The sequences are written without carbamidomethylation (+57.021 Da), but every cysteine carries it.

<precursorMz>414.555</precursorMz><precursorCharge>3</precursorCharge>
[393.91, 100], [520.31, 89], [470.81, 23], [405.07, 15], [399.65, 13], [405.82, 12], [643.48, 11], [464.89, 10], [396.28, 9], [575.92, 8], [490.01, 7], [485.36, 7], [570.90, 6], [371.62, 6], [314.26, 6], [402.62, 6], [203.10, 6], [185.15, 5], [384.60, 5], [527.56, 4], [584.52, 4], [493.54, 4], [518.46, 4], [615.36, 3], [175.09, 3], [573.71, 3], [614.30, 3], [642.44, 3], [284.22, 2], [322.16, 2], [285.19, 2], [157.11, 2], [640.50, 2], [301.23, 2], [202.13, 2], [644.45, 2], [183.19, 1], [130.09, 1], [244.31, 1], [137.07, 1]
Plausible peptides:
#1 TTVINEVYHR[+10.0083] | 0.99
Elemental formula: C48[13C]6H86N12[15N]4O17
Matched intensity: 36%
Backbone bonds with an ion: 6 of 9
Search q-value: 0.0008
Protein: Thymidylate kinase (tmk, P65248)
Position in protein: 16-25
Observed mass: 1240.643 Da
Peak labels: 175.09 (a2), 203.10 (b2), 284.22 (b3-H2O), 322.16 (y2), 470.81 (y7 2+), 485.36 (y3), 520.31 (y8 2+), 570.90 (y9 2+), 584.52 (y4)

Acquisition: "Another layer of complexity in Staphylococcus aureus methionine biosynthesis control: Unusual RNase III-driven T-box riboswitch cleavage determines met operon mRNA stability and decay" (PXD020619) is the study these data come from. This one is from Staphylococcus aureus subsp. aureus str. Newman. Experimental condition: strain: Newman; material: cells; medium: chemically defined medium without methionine; treatment: methionine addition after methionine deprivation; dose: 10 mM methionine. The digesting enzyme was trypsin. Low-resolution MS/MS; allow 0.5 m/z on fragment masses.